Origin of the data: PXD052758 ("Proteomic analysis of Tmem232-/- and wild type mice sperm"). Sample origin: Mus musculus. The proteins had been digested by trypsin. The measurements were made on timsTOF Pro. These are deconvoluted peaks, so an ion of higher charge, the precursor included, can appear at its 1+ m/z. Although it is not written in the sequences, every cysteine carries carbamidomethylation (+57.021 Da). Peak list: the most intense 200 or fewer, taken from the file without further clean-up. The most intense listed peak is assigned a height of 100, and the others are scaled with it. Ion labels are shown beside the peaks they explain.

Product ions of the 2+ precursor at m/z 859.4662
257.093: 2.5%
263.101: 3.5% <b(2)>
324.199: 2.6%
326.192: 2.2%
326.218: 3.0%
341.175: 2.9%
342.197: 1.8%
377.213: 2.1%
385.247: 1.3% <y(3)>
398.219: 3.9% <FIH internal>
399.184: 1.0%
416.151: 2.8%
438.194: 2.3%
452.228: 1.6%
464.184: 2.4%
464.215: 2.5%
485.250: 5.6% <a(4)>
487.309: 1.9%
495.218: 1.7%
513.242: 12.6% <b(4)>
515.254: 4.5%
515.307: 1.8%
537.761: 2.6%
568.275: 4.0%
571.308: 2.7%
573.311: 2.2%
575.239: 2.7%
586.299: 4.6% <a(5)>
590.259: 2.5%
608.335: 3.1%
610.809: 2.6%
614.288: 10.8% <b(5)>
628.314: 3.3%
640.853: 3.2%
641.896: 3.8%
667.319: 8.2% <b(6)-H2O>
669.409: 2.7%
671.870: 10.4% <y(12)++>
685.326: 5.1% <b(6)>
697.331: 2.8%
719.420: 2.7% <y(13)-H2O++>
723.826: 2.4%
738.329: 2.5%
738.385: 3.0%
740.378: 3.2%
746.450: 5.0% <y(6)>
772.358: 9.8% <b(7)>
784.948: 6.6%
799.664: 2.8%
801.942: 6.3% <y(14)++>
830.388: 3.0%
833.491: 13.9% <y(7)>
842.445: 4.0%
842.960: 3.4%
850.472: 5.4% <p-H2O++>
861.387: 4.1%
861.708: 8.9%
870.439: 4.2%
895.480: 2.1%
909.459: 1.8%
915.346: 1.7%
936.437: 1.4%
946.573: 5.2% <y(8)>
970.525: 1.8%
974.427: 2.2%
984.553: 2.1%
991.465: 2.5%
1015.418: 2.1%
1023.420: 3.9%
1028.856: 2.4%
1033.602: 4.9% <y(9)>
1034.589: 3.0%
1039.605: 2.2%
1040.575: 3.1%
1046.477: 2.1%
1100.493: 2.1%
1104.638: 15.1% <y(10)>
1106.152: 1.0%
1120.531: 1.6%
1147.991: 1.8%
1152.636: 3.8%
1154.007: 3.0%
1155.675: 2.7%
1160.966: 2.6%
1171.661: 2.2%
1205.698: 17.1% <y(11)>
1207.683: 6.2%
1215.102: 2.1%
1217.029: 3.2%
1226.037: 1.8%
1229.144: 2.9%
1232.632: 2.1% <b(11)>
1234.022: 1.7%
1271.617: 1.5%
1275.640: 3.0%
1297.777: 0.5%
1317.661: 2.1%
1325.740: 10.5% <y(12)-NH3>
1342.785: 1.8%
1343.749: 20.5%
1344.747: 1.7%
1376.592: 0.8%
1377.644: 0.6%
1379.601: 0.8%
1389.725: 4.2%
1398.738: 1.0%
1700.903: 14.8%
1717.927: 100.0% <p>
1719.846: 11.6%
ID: DFIHTASLSFLTPLR
Probability: 99%
Formula: C80H124N20O22
Calculated mass: 1716.9199 Da
Error: -1.2 ppm
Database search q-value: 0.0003
Protein match: Endophilin-B2 (Sh3glb2, Q8R3V5)